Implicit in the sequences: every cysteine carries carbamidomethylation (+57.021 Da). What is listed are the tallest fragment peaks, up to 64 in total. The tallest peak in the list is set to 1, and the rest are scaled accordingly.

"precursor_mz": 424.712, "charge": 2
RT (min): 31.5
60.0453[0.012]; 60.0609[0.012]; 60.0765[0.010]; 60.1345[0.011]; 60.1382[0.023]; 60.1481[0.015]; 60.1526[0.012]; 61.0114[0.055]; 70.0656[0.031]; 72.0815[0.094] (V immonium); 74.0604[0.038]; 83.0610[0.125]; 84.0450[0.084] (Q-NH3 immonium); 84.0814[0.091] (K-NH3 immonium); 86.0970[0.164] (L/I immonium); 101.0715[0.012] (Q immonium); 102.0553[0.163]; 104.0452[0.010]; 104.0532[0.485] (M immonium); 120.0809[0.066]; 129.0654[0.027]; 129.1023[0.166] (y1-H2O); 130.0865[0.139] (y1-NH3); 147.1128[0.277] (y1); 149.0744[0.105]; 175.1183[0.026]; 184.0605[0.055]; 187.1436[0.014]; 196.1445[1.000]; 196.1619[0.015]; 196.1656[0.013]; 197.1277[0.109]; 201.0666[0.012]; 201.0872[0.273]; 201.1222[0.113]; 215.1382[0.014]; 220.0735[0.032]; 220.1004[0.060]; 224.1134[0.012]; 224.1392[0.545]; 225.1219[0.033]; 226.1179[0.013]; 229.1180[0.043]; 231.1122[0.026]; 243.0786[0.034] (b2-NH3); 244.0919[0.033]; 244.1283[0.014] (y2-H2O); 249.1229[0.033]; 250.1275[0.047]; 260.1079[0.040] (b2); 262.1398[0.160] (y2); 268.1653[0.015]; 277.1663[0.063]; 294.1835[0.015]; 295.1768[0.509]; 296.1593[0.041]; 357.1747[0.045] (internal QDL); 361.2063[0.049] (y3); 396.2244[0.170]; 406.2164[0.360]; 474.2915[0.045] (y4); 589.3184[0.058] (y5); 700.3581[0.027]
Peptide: MQDLVDK
Probability: 0.99
Could also be: none found
PTMs: none | Monoisotopic mass: 847.4110 Da | Backbone bonds with an ion: 5 of 6 | Observed mass: 847.409 Da | Order taken from the database: M1-Q2

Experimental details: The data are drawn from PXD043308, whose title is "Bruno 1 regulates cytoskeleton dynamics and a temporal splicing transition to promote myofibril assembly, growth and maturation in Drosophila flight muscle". Material from Drosophila melanogaster was analysed. Sample conditions: material: flight muscle. Protease for the digest: trypsin. The instrument in this experiment was Q Exactive HF; ions were fragmented by HCD.